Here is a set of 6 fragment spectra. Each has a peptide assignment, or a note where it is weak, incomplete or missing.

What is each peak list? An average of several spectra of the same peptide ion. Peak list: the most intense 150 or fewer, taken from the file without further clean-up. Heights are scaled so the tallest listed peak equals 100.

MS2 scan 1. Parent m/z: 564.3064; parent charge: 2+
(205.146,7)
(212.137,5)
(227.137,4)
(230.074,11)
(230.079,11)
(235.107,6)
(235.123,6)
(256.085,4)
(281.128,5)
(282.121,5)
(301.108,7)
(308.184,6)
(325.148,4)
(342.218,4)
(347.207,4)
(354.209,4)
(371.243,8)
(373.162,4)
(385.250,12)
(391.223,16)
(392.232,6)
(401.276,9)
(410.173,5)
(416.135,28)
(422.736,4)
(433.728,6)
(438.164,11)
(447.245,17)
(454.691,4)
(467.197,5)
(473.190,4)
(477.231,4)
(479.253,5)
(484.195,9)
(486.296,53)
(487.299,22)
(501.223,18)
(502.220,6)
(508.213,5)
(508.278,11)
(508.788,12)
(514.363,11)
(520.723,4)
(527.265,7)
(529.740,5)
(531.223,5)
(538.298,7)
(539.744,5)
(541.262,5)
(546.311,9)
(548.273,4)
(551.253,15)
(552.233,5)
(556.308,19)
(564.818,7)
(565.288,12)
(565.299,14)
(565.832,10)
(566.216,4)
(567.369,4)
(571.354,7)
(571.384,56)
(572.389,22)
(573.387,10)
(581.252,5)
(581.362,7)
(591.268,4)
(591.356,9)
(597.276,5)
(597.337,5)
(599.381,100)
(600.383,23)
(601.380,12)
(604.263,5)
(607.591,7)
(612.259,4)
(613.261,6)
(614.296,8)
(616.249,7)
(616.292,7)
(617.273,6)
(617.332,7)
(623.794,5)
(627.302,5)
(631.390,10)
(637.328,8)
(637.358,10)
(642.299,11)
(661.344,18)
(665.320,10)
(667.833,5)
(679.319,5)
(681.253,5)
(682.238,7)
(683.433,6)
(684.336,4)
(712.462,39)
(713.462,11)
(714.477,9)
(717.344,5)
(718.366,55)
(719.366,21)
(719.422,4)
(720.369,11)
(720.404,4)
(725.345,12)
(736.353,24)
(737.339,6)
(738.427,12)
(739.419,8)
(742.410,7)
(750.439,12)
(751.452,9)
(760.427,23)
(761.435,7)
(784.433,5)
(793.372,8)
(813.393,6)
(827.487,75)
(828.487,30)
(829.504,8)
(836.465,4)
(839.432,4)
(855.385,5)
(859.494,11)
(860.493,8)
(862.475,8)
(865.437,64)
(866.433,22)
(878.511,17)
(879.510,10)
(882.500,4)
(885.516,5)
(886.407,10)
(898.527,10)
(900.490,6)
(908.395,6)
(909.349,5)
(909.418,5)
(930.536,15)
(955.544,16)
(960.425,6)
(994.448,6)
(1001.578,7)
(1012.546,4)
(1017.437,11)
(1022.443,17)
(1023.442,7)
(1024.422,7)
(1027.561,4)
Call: DGGADLITIPR, probability 0.99
Modified residues: none
Bond coverage: 7 of 10
Fragment assignments:
230.074	b_3+
301.108	b_4+
385.250	y_3+
416.135	b_5+
486.296	y_4+
487.299	y_4+ M+1
581.362	y_5-H2O+
599.381	y_5+
600.383	y_5+ M+1
601.380	y_5+ M+2
642.299	b_7+
712.462	y_6+
713.462	y_6+ M+1
714.477	y_6+ M+2
725.345	b_8-H2O+
827.487	y_7+
828.487	y_7+ M+1
829.504	y_7+ M+2
898.527	y_8+
955.544	y_9+

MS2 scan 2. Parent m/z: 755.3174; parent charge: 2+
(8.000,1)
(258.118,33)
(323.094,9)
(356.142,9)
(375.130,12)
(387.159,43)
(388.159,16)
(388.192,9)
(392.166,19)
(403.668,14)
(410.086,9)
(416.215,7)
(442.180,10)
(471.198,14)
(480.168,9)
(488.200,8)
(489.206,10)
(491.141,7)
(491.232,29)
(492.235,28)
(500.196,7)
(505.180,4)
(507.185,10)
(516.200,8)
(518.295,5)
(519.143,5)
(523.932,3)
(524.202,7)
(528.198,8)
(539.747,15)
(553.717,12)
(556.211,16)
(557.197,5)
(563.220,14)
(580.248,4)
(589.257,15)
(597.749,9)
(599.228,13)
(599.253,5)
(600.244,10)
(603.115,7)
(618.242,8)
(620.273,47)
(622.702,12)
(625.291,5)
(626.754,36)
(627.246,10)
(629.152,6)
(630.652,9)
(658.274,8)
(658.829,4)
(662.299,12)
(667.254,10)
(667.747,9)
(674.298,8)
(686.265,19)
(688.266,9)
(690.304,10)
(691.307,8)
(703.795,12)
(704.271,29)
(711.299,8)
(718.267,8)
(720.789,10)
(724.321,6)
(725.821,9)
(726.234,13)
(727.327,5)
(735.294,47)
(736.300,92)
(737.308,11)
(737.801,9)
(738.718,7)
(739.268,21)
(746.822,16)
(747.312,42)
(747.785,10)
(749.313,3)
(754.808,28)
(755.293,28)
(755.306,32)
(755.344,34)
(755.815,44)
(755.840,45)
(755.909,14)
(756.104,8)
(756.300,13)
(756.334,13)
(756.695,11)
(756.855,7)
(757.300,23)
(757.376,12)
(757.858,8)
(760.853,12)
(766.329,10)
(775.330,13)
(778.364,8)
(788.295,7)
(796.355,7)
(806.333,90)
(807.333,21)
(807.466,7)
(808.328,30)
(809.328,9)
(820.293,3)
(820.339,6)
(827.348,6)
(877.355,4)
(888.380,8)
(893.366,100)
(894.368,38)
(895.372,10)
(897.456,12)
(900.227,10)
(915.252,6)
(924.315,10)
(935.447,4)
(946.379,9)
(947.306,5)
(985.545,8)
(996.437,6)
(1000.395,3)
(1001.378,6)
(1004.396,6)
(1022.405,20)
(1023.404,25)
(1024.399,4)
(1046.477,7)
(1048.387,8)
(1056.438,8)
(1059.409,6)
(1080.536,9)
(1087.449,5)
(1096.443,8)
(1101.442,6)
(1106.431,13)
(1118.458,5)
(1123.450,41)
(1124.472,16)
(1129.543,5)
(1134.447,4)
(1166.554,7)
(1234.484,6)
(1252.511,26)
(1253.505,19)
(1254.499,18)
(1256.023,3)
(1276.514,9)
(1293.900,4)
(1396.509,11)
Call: AWETESAN(deam)EVC(cam)GR, probability 0.99
Modified residues: deamidation on N8 and carbamidomethylation on C11
Bond coverage: 9 of 12
Fragment assignments:
258.118	b_2+
375.130	y_3-NH3+
387.159	b_3+
388.159	b_3+ M+1
392.166	y_3+
403.668	y_7++
488.200	b_4+
491.232	y_4+
553.717	y_10-NH3++
599.228	b_5-H2O+
618.242	y_11-NH3++
620.273	y_5+
626.754	y_11++
627.246	y_11++ M+1
686.265	b_6-H2O+
704.271	b_6+
718.267	y_6-NH3+
735.294	y_6+
747.312	a_7+
755.306	prec++
755.815	prec++ M+1
757.300	b_7-H2O+
775.330	b_7+
806.333	y_7+
807.333	y_7+ M+1
893.366	y_8+
894.368	y_8+ M+1
895.372	y_8+ M+2
1001.378	b_9-H2O+
1004.396	y_9-H2O+
1022.405	y_9+
1023.404	y_9+ M+1
1024.399	y_9+ M+2
1101.442	b_10-NH3+
1106.431	y_10-NH3+
1118.458	b_10+
1123.450	y_10+
1124.472	y_10+ M+1
1234.484	y_11-H2O+
1252.511	y_11+
1253.505	y_11+ M+1
1254.499	y_11+ M+2

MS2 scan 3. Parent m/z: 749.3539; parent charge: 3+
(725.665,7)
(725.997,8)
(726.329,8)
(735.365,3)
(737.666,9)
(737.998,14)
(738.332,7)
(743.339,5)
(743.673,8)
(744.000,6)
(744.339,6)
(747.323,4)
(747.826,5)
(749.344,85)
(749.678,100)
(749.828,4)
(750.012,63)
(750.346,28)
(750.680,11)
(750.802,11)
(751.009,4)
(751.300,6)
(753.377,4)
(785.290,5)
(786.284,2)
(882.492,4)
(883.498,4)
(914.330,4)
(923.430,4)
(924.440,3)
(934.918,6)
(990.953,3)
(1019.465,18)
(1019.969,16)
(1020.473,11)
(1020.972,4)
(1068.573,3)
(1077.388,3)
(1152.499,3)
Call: AHGLSSSLHGFNDGSSPYSTPK, probability 0.60; alternatively something unlisted, probability 0.40
Fragment assignments:
725.665	y_21+++
725.997	y_21+++ M+1
726.329	y_21+++ M+2
735.365	b_8-H2O+
743.339	prec-H2O+++
743.673	prec-NH3+++
744.000	prec-NH3+++ M+1
744.339	prec-NH3+++ M+2
747.323	y_14++
747.826	y_14++ M+1
749.344	prec+++
749.678	prec+++ M+1
750.012	prec+++ M+2
750.346	prec+++ M+3
753.377	b_8+
923.430	y_9+
924.440	y_9+ M+1
990.953	y_19++
1019.465	y_20++
1019.969	y_20++ M+1
1020.473	y_20++ M+2
1020.972	y_20++ M+3
1152.499	y_11+

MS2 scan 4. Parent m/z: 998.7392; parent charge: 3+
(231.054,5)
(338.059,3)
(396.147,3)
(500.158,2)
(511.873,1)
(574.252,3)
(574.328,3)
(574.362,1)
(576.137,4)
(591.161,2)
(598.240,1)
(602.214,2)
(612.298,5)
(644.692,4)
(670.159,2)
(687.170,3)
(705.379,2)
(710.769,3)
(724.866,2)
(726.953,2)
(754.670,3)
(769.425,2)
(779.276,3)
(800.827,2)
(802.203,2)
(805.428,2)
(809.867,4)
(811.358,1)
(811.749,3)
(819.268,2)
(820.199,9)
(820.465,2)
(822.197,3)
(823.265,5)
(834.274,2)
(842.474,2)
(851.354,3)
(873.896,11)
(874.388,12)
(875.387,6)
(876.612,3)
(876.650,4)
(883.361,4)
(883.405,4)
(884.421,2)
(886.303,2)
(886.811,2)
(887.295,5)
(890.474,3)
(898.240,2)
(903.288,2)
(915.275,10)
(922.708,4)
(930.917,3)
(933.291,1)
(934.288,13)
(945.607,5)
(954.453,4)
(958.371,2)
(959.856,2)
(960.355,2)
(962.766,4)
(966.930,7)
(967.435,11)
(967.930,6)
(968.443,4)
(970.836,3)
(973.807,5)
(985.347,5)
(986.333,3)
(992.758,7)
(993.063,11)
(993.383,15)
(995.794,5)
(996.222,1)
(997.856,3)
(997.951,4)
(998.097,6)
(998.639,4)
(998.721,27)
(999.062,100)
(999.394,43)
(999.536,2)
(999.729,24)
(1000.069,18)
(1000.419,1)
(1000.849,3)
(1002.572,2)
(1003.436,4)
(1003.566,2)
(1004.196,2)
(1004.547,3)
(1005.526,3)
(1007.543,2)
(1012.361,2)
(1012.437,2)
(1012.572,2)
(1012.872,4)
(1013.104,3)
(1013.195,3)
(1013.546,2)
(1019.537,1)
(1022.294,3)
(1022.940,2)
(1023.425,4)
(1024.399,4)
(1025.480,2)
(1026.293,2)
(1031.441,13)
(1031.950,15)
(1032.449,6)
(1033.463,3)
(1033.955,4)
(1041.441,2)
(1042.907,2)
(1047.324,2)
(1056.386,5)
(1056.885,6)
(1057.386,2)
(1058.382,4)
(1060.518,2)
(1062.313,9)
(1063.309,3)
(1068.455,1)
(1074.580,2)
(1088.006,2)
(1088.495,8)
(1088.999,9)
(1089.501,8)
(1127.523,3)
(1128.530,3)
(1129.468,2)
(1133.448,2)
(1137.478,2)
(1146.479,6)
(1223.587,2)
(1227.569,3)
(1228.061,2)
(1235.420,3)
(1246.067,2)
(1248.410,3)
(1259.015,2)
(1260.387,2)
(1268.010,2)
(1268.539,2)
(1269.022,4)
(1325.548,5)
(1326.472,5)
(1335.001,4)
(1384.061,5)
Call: DDDDDEDIEWEEHQPTAAGNATETYK, probability 0.90
Modified residues: none
Bond coverage: 10 of 25
Fragment assignments:
231.054	b_2+
396.147	internal EEH
576.137	b_5+
612.298	y_12++
687.170	b_6-H2O+
800.827	y_15-NH3++
802.203	b_7-H2O+
820.199	b_7+
873.896	y_16++
874.388	y_16++ M+1
883.405	y_8+
884.421	y_8+ M+1
886.303	b_14++
886.811	b_14++ M+1
915.275	b_8-H2O+
933.291	b_8+
954.453	y_9+
966.930	y_17++
967.435	y_17++ M+1
967.930	y_17++ M+2
968.443	y_17++ M+3
985.347	b_16++
992.758	prec-H2O+++
993.063	prec-NH3+++
993.383	prec-NH3+++ M+1
998.721	prec+++
1012.361	b_17-NH3++
1022.940	y_18-NH3++
1023.425	y_18-NH3++ M+1
1025.480	y_10+
1031.441	y_18++
1031.950	y_18++ M+1
1032.449	y_18++ M+2
1056.386	b_18++
1056.885	b_18++ M+1
1057.386	b_18++ M+2
1062.313	b_9+
1063.309	b_9+ M+1
1088.006	y_19++
1133.448	b_20-NH3++
1223.587	y_12+
1248.410	b_10+
1259.015	y_22-NH3++

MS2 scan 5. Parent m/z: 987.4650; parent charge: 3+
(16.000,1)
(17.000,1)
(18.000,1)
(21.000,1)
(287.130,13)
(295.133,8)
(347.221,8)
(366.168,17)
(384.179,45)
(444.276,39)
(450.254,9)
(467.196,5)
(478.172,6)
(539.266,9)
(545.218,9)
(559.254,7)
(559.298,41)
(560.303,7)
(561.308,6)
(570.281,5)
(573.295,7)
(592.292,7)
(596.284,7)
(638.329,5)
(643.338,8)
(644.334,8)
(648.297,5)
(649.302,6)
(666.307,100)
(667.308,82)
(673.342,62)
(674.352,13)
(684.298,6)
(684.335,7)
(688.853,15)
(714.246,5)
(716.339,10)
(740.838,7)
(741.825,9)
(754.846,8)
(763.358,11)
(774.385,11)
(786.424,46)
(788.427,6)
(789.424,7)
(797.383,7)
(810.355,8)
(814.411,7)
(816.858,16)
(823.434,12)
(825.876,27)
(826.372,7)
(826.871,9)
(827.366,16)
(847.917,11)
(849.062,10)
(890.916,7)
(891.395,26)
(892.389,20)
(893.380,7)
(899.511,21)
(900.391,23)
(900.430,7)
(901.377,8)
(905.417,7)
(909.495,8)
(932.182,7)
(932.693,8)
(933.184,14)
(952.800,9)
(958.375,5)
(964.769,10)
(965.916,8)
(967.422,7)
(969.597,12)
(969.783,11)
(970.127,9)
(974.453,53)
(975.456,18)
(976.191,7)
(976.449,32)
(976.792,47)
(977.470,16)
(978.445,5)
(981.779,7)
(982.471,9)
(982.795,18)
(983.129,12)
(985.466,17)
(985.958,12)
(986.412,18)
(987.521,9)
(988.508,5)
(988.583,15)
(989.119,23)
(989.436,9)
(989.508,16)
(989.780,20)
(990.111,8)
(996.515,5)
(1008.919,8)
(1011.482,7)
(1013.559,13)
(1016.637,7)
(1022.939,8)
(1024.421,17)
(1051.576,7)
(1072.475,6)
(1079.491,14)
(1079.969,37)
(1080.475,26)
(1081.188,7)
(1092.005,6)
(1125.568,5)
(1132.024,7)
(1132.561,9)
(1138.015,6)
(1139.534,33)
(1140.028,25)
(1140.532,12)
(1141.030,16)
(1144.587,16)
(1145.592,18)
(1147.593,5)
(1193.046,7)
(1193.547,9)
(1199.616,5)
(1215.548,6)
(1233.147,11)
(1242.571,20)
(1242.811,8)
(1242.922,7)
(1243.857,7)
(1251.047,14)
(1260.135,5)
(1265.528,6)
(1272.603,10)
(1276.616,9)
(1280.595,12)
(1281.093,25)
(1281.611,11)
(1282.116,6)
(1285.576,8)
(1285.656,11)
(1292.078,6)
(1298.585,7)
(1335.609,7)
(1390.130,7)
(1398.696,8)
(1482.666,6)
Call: AGPSAPGGAPPNPFDFSTM(ox)MN(deam)LLNDPSIK, probability 0.55; alternatively AGPSAPGGAPPN(deam)PFDFSTM(ox)MNLLNDPSIK, probability 0.25; alternatively AGPSAPGGAPPNPFDFSTMM(ox)N(deam)LLNDPSIK, probability 0.10
Positional isomers that this scan does not fully resolve.
Fragment assignments for the first candidate:
295.133	b_4-H2O+
347.221	y_3+
366.168	b_5-H2O+
384.179	b_5+
444.276	y_4+
450.254	y_8++
559.298	y_5+
560.303	y_5+ M+1
573.295	y_10++
648.297	b_9-H2O+
666.307	b_9+
667.308	b_9+ M+1
673.342	y_6+
674.352	y_6+ M+1
740.838	y_13++
763.358	b_10+
786.424	y_7+
899.511	y_8+
974.453	b_12+
975.456	b_12+ M+1
981.779	prec-NH3+++
996.515	y_9-H2O+
1139.534	y_20-NH3++
1140.028	y_20-NH3++ M+1
1140.532	y_20-NH3++ M+2
1141.030	y_20-NH3++ M+3
1145.592	y_10+
1280.595	y_24-NH3++
1281.093	y_24-NH3++ M+1
1281.611	y_24-NH3++ M+2
1282.116	y_24-NH3++ M+3

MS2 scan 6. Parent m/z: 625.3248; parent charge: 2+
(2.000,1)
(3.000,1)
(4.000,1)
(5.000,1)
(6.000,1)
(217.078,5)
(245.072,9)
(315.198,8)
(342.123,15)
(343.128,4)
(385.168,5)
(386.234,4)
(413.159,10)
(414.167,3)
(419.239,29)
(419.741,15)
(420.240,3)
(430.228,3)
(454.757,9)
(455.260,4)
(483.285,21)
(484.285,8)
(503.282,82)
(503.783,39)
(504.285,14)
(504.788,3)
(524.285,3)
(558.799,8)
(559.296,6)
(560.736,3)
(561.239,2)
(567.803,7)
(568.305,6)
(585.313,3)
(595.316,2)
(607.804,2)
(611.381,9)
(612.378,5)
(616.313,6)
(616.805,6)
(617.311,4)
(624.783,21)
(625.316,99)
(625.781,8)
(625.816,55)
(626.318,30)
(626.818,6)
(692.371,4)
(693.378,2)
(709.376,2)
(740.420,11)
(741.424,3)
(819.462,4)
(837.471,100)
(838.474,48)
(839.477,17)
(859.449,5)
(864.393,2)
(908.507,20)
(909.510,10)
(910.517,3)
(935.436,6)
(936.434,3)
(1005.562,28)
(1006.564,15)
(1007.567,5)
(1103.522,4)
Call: DEPAPEKPAPAK, probability 0.99
Modified residues: none
Bond coverage: 10 of 11
Fragment assignments:
217.078	a_2+
245.072	b_2+
315.198	y_3+
342.123	b_3+
343.128	b_3+ M+1
385.168	a_4+
386.234	y_4+
413.159	b_4+
414.167	b_4+ M+1
419.239	y_8++
419.741	y_8++ M+1
420.240	y_8++ M+2
454.757	y_9++
455.260	y_9++ M+1
483.285	y_5+
484.285	y_5+ M+1
503.282	y_10++
503.783	y_10++ M+1
504.285	y_10++ M+2
504.788	y_10++ M+3
558.799	y_11-H2O++
559.296	y_11-H2O++ M+1
567.803	y_11++
568.305	y_11++ M+1
611.381	y_6+
612.378	y_6+ M+1
616.313	prec-H2O++
616.805	prec-NH3++
617.311	prec-NH3++ M+1
625.316	prec++
625.816	prec++ M+1
626.318	prec++ M+2
626.818	prec++ M+3
740.420	y_7+
741.424	y_7+ M+1
819.462	y_8-H2O+
837.471	y_8+
838.474	y_8+ M+1
839.477	y_8+ M+2
864.393	b_8+
908.507	y_9+
909.510	y_9+ M+1
910.517	y_9+ M+2
935.436	b_9+
936.434	b_9+ M+1
1005.562	y_10+
1006.564	y_10+ M+1
1007.567	y_10+ M+2
1103.522	b_11+

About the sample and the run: Organism: Zea mays. Frag. method: CID.